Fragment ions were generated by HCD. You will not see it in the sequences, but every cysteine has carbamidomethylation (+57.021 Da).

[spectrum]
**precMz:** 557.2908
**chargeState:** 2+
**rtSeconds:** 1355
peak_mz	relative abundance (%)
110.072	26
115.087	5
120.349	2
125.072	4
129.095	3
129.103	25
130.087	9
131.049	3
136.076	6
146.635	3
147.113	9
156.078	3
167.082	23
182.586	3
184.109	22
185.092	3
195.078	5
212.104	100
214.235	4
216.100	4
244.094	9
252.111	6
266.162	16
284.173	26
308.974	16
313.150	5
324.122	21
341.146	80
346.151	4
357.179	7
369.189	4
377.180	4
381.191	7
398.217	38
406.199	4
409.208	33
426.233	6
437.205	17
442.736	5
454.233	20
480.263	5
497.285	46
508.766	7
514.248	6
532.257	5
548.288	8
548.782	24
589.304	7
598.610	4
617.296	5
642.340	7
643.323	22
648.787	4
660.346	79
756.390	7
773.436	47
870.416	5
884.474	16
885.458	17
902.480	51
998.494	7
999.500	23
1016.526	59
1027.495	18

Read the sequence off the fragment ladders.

The precursor appears at m/z 557.2908 with charge 2+; its neutral mass is 1112.567 Da.

y ladder, starting at 19.018 for water plus a proton, read from the C-terminus:
y1 147.113: +128.095 = K
y2 284.173: +137.060 = H
y3 398.217: +114.044 = N
y4 497.285: +99.068 = V
y5 660.346: +163.061 = Y
y6 773.436: +113.090 = L/I
y7 902.480: +129.044 = E
y8 1016.526: +114.046 = N
From the final y ion to the full peptide (MH+): 97.05 = P

b series (read from the N-terminus; start 1.007, a proton):
b2 212.104: +211.097 = a mass that would fit N + P
b3 341.146: +129.042 = E
b4 454.233: +113.087 = L/I
b5 617.296: +163.063 = Y

We match the spectrum to PNELYVNHK, calculated mass 1112.561 Da. The mass differences alone cannot distinguish L from I.

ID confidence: 0.99
Fragment matches: 147.113 (y1), 284.173 (y2), 398.217 (y3), 497.285 (y4), 660.346 (y5), 773.436 (y6), 902.480 (y7), 1016.526 (y8), 508.766 (y8 2+), 212.104 (b2), 341.146 (b3), 454.233 (b4), 617.296 (b5), 129.103 (y1-H2O), 130.087 (y1-NH3), 266.162 (y2-H2O), 381.191 (y3-NH3), 480.263 (y4-NH3), 643.323 (y5-NH3), 884.474 (y7-H2O), 885.458 (y7-NH3), 442.736 (y7-H2O 2+), 999.500 (y8-NH3), 195.078 (b2-NH3), 324.122 (b3-NH3), 437.205 (b4-NH3), 184.109 (a2), 313.150 (a3), 426.233 (a4), 589.304 (a5), 548.288 (precursor-H2O 2+), 548.782 (precursor-NH3 2+), 216.100 (int(NE-CO)), 244.094 (int(NE)), 252.111 (int(NH)), 357.179 (int(NEL)), 406.199 (int(ELY)), 110.072 (imm(H)), 136.076 (imm(Y))